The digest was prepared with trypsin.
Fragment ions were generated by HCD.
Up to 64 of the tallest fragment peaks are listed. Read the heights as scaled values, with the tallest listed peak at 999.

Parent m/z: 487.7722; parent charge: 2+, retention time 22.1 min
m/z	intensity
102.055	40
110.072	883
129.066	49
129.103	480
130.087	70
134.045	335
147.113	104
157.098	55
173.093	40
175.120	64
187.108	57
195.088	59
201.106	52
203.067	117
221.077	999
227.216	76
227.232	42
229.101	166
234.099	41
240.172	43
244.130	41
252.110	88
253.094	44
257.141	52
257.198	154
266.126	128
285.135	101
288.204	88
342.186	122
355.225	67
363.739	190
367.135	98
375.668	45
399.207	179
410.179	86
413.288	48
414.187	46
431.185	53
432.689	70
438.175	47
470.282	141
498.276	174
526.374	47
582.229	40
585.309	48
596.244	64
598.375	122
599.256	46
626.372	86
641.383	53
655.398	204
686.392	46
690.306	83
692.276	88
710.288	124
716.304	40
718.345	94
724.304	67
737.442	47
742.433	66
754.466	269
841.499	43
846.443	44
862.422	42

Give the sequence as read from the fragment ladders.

Neutral precursor mass: 973.530 Da, from m/z 487.7722 at charge 2+.

y ladder, starting at 19.018 for water plus a proton, read from the C-terminus:
y1 134.045: +115.027 = D
y2 221.077: +87.032 = S
y(n) 718.345: +497.268 = a gap (residues unknown)
y(n) 846.443: +128.098 = K
Final y -> MH+: 128.09 = K

b-ion series, N-terminus onward, starting at 1.007 (a proton):
b2 257.198: +256.191 = perhaps K + K
b(n) 598.375: +341.177 = a gap (residues unknown)
b(n) 655.398: +57.023 = G
b(n) 754.466: +99.068 = V
b(n) 841.499: +87.033 = S
MH+ - H2O - last b ion: 115.03 = D

Putting the steps together: KK<341.177>GVSD. This is not a full sequence.

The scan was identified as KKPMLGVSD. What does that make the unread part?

341.177: PML, 341.177 by calculation
Calculated mass 973.527 Da; observed 973.530 Da.

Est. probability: 99%
Fragment matches: 134.045 y1, 203.067 y2-H2O, 221.077 y2, 240.172 b2-NH3, 244.130 int. GVS, 257.198 b2, 342.186 int. PML, 399.207 int. PMLG, 470.282 int. KPML, 498.276 int. PMLGV, 585.309 int. PMLGVS, 598.375 b5, 655.398 b6, 718.345 y7, 737.442 b7-NH3, 754.466 b7, 841.499 b8, 846.443 y8